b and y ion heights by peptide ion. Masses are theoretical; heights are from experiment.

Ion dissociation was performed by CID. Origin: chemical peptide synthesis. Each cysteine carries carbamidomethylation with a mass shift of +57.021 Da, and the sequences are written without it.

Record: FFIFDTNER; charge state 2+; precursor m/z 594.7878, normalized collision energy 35
175.1190 1 y(1)
260.1297 1 y(4) 2+
295.1441 48 b(2)
304.1616 2 y(2)
391.1774 1 y(6) 2+
408.2282 23 b(3)
418.2045 3 y(3)
447.7194 10 y(7) 2+
519.2521 13 y(4)
521.2536 4 y(8) 2+
555.2966 10 b(4)
634.2791 31 y(5)
670.3235 6 b(5)
771.3712 2 b(6)
781.3475 100 y(6)
885.4141 1 b(7)
894.4316 82 y(7)
1014.4567 2 b(8)
1041.5000 7 y(8)

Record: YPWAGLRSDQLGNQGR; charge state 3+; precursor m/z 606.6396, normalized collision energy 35
175.1190 1 y(1)
232.1404 1 y(2)
261.1234 5 b(2)
266.1353 1 y(5) 2+
322.6774 1 y(6) 2+
360.1990 1 y(3)
386.7067 1 y(7) 2+
422.7269 1 b(7) 2+
444.2201 1 y(8) 2+
447.2027 6 b(3)
466.2429 1 b(8) 2+
474.2419 3 y(4)
518.2398 8 b(4)
523.7563 11 b(9) 2+
531.2634 13 y(5)
565.7867 3 y(10) 2+
575.2612 3 b(5)
587.7856 6 b(10) 2+
622.3287 5 y(11) 2+
644.3276 5 b(11) 2+
644.3475 5 y(6)
650.8395 51 y(12) 2+
686.3580 54 y(13) 2+
688.3453 2 b(6)
729.8599 1 b(13) 2+
772.4060 15 y(7)
779.3976 100 y(14) 2+
793.8892 2 b(14) 2+
827.9241 17 y(15) 2+
844.4464 2 b(7)
887.4330 1 y(8)
931.4785 1 b(8)
974.4650 1 y(9)
1046.5054 1 b(9)
1130.5662 1 y(10)
1174.5640 1 b(10)

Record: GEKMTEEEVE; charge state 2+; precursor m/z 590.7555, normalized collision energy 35
187.0713 1 b(2)
247.1288 14 y(2)
315.1663 4 b(3)
376.1714 5 y(3)
403.1735 2 b(7) 2+
446.2068 7 b(4)
467.6948 23 b(8) 2+
505.2140 18 y(4)
517.2289 70 b(9) 2+
547.2545 21 b(5)
562.2448 6 y(9) 2+
634.2567 11 y(5)
676.2971 24 b(6)
735.3043 7 y(6)
805.3397 20 b(7)
866.3448 10 y(7)
934.3823 55 b(8)
994.4398 6 y(8)
1033.4507 100 b(9)

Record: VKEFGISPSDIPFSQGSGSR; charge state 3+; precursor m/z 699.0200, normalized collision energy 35
228.1707 1 b(2)
232.1166 1 y(5) 2+
252.6445 1 b(4) 2+
262.1510 1 y(2)
281.1552 1 b(5) 2+
296.1459 1 y(6) 2+
319.1725 2 y(3)
339.6619 1 y(7) 2+
357.2133 1 b(3)
381.2133 1 b(7) 2+
406.2045 4 y(4)
413.1961 3 y(8) 2+
461.7225 100 y(9) 2+
463.2259 24 y(5)
473.2556 1 b(9) 2+
504.2816 1 b(4)
518.2645 9 y(10) 2+
530.7691 6 b(10) 2+
561.3031 1 b(5)
587.3112 19 b(11) 2+
591.2845 9 y(6)
635.8375 3 b(12) 2+
667.8204 15 y(13) 2+
674.3872 23 b(6)
678.3165 22 y(7)
709.3718 1 b(13) 2+
711.3364 15 y(14) 2+
761.4192 9 b(7)
767.8784 1 y(15) 2+
796.3892 1 y(16) 2+
816.9171 10 b(15) 2+
825.3849 11 y(8)
845.4278 3 b(16) 2+
858.4720 1 b(8)
888.9438 4 b(17) 2+
922.4377 78 y(9)
934.4447 1 y(18) 2+
945.5040 1 b(9)
960.9705 1 b(19) 2+
1035.5217 2 y(10)
1060.5310 13 b(10)
1150.5487 1 y(11)
1173.6150 41 b(11)
1334.6335 1 y(13)
1417.7362 1 b(13)
1421.6655 1 y(14)
1504.7682 1 b(14)

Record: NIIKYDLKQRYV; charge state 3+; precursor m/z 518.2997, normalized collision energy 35
219.1290 1 y(3) 2+
228.1343 4 b(2)
235.1603 1 b(4) 2+
281.1496 1 y(2)
283.1583 1 y(4) 2+
341.2183 2 b(3)
347.2057 5 y(5) 2+
374.2054 1 b(6) 2+
403.7478 100 y(6) 2+
430.7475 1 b(7) 2+
437.2507 1 y(3)
469.3133 1 b(4)
542.7929 6 y(8) 2+
565.3093 17 y(4)
606.8404 12 y(9) 2+
632.3766 1 b(5)
636.8748 1 b(10) 2+
663.3824 85 y(10) 2+
693.4042 1 y(5)
718.4064 1 b(11) 2+
719.9245 1 y(11) 2+
747.4036 34 b(6)
806.4883 1 y(6)
860.4876 1 b(7)
921.5153 1 y(7)
988.5826 1 b(8)
1084.5786 1 y(8)